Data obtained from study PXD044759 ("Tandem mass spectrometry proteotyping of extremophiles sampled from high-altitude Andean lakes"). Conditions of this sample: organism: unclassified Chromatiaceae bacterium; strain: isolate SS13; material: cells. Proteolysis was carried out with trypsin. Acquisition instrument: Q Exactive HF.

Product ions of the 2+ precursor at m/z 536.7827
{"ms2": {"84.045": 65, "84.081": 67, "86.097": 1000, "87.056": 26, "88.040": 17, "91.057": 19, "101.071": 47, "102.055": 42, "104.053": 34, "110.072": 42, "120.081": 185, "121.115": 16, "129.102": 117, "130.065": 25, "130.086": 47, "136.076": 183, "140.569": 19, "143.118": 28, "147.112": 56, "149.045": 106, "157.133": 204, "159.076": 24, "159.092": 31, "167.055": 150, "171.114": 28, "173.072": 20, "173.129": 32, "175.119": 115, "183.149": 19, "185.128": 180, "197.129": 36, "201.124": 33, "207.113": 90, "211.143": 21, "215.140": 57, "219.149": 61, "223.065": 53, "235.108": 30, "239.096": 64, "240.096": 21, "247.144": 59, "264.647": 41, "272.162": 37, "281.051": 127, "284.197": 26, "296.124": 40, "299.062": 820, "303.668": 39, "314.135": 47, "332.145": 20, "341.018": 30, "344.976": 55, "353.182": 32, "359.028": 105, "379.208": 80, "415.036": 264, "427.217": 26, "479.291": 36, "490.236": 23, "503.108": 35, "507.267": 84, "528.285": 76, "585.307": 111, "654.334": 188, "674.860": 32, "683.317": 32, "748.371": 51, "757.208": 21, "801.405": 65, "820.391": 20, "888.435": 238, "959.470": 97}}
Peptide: IASFFQGFR
Posterior probability: 99%
Chemical formula: C52H73N13O12
Precursor mass error: +0.6 ppm
Matched intensity: 41%
Backbone bonds with an ion: 7 of 8
Fragment ions:
imm. Q-NH3: 84.05
imm. L/I: 86.10
imm. Q: 101.07
imm. F: 120.08
a2: 157.13
y1: 175.12
b2: 185.13
b3: 272.16
y3: 379.21
y4-NH3: 490.24
y4: 507.27
y5: 654.33
y6: 801.41
y7: 888.44
y8: 959.47